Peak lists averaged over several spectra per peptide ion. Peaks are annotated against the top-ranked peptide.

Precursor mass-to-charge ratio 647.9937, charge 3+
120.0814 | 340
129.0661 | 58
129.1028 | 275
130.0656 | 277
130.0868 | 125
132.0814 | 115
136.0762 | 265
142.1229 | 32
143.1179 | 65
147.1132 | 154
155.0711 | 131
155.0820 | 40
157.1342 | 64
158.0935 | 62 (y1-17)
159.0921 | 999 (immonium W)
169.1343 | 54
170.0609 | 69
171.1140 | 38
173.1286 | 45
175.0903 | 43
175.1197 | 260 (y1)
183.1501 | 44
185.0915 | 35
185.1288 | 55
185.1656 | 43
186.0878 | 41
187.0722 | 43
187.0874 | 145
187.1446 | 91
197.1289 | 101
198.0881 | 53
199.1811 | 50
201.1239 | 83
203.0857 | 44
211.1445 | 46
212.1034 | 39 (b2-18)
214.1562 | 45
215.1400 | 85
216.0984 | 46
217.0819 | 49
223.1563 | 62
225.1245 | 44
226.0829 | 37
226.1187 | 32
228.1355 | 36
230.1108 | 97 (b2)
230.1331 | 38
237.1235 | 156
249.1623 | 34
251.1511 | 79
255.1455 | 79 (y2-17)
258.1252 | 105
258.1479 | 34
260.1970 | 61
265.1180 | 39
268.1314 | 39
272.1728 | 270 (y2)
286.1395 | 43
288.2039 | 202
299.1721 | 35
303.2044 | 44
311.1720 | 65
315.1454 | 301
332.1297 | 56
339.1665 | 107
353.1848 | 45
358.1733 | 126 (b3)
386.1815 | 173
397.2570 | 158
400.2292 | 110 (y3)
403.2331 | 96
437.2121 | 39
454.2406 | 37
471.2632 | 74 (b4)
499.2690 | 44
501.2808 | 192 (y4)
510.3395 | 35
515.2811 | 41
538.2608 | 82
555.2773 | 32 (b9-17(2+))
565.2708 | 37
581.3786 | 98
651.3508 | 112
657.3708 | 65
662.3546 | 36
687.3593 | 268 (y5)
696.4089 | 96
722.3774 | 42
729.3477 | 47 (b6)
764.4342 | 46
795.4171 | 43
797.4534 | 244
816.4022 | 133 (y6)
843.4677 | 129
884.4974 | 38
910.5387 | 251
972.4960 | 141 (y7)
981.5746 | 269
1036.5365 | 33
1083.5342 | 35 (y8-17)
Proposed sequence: TQQIEELQK(fo)EWTQPR
Match confidence: 99%
Runners-up: n/a
Mods: formylation on K9; Elemental formula: C84H132N24O29; Theoretical neutral mass: 1940.9592 Da; Intensity explained: 29%; Bond coverage: 11 of 14; Protein match: Isocitrate lyase (aceA, P0A9G6); Location: 5-19; Residues the ladder does not order: T1-Q2, L7-Q8

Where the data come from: This sample is of Escherichia coli origin. Fragmentation was done with HCD.